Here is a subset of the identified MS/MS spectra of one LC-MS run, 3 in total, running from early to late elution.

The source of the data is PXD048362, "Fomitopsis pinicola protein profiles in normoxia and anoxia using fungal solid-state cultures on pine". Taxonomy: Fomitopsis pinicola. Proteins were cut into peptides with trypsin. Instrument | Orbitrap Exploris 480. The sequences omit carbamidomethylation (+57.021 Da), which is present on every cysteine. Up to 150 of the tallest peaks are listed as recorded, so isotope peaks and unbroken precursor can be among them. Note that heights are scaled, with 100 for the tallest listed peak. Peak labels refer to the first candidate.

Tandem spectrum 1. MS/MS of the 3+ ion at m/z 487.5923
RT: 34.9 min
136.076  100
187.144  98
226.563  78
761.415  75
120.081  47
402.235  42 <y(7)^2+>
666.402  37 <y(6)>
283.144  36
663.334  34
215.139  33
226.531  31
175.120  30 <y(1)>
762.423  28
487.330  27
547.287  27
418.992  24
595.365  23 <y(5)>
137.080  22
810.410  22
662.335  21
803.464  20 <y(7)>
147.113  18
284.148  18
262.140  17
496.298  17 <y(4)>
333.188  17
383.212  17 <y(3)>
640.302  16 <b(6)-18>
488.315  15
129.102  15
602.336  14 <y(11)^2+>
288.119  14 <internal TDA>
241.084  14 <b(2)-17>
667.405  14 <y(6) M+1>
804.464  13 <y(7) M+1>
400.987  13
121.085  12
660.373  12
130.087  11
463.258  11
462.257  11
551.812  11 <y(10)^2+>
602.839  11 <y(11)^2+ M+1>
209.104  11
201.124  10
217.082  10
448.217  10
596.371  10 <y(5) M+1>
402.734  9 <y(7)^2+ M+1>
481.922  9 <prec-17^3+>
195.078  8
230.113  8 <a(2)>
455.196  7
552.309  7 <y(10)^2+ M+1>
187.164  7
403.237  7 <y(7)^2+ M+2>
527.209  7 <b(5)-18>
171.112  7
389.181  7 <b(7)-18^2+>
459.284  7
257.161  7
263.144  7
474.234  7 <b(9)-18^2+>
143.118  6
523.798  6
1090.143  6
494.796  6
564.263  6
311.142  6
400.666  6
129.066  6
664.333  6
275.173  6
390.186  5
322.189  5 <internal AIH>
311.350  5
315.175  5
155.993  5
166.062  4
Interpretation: QETDAIHAVLAHR
Match probability: 99%
Other possibilities: none found
Calculated mass: 1459.7532 Da | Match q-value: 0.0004

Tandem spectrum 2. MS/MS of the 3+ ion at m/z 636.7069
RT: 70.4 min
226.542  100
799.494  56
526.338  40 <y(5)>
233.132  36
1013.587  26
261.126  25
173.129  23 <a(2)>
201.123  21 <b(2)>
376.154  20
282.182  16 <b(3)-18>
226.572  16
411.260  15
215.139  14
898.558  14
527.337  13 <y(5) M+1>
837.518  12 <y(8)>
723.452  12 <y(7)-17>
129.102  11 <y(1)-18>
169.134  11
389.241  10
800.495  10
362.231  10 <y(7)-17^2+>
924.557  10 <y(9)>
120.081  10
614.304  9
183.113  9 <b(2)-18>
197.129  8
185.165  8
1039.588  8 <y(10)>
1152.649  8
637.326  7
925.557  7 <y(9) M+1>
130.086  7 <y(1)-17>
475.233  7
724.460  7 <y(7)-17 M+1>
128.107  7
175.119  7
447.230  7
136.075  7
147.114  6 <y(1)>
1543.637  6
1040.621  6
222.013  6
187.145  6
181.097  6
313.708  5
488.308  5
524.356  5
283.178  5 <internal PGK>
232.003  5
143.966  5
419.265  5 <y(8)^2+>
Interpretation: VTVLTLELDSPTLPPGKK
Match probability: 90%
Other possibilities: none found
Calculated mass: 1907.0979 Da | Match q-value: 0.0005
Likely interfering peptide: M[+15.9949]LDVPTLVIEK (2+), giving b(2) 261.126, b(3) 376.154, y(3) 389.241, y(4) 488.308, y(7) 799.494, y(9) 1013.587

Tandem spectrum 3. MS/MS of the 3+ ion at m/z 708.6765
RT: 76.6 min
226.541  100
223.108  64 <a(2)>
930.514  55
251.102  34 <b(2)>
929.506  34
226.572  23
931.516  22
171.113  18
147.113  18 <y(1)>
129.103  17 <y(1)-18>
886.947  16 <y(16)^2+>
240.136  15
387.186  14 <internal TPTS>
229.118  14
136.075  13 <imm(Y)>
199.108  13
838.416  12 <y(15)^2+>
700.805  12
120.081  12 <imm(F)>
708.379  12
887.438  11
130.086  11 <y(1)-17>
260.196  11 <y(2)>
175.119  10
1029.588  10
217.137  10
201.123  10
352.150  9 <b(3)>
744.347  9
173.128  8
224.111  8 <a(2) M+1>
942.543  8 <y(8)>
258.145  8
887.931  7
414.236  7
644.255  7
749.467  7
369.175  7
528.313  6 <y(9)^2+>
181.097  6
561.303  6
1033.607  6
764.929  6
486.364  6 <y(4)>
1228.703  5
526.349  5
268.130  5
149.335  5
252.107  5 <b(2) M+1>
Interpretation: SYTPTSSDDDLGHFDLLIK
Match probability: 90%
Other possibilities: none found
Calculated mass: 2123.0059 Da | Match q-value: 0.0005